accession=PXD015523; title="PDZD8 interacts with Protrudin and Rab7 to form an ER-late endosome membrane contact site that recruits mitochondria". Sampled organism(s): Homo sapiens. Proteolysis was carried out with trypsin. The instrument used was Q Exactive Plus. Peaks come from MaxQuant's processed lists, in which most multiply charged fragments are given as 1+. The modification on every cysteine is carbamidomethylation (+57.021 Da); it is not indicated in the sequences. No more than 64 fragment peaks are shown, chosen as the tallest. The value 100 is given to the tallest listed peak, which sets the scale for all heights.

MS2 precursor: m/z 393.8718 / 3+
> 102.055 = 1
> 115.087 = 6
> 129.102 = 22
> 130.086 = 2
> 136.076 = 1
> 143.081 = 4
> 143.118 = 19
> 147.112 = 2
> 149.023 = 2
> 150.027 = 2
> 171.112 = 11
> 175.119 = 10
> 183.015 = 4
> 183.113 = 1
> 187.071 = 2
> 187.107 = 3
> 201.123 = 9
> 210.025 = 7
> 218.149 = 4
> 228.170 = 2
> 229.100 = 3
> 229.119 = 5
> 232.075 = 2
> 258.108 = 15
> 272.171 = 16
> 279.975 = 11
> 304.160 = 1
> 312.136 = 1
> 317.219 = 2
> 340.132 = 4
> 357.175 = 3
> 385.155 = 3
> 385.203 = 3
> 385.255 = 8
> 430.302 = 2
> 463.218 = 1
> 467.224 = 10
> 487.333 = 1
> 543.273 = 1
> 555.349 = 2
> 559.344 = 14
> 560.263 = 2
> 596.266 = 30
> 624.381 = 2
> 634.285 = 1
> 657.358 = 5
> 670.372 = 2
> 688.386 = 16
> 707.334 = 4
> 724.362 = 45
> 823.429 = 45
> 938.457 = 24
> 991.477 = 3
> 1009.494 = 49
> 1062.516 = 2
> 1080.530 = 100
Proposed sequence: VAADVKEYER
Chance of being right: 0.99
Runners-up: -
Formula: C51H82N14O18
Calculated monoisotopic mass: 1178.5932 Da
Precursor mass error: +0.4 ppm
Neutral mass: 1178.594 Da
Fragment ions: y1 at 175.12, y2 at 304.16, y3 at 467.22, y4 at 596.27, y5 at 724.36, y6 at 823.43, y7 at 938.46, y8 at 1009.49, y9 at 1080.53, b2 at 171.11, b4 at 357.18, y5-NH3 at 707.33, y8-H2O at 991.48, y9-H2O at 1062.52, a2 at 143.12, int(AA-CO) at 115.09, int(AA) at 143.08, int(AD) at 187.07, int(VK) at 228.17, int(AAD) at 258.11, immonium E at 102.06, immonium Y at 136.08